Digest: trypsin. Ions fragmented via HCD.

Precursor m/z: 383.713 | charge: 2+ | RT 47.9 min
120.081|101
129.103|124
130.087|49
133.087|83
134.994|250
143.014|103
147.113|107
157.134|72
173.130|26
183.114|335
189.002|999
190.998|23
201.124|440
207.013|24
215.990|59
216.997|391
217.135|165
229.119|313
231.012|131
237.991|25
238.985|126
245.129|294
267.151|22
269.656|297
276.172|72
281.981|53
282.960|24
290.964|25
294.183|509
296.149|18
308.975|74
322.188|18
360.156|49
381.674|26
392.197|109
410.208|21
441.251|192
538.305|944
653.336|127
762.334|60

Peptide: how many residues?
Its length is 6 residues.

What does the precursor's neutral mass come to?
It is 765.411 Da, since (m/z − 1.00728) × 2 gives that value.

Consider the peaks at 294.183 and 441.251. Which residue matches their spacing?
The gap amounts to 147.068; the matching residue is phenylalanine (F) at residue mass 147.068.

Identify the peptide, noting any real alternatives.
LDPFFK 0.99

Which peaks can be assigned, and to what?
y1 (147.11), y2 (294.18), y3 (441.25), y4 (538.31), y4++ (269.66), y5 (653.34), b2 (229.12), y1-H2O (129.10), y1-NH3 (130.09), y2-H2O (276.17), a2 (201.12), internal-PF-CO (217.14), internal-PF (245.13), internal-DPF (360.16), internal-PFF (392.20), F immonium (120.08)

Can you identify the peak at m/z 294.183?
m/z 294.183 represents y2, namely the last 2 residues (FK), charge 1+.

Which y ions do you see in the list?
y1, y2, y3, y4 and y5.

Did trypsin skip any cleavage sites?
No missed cleavages.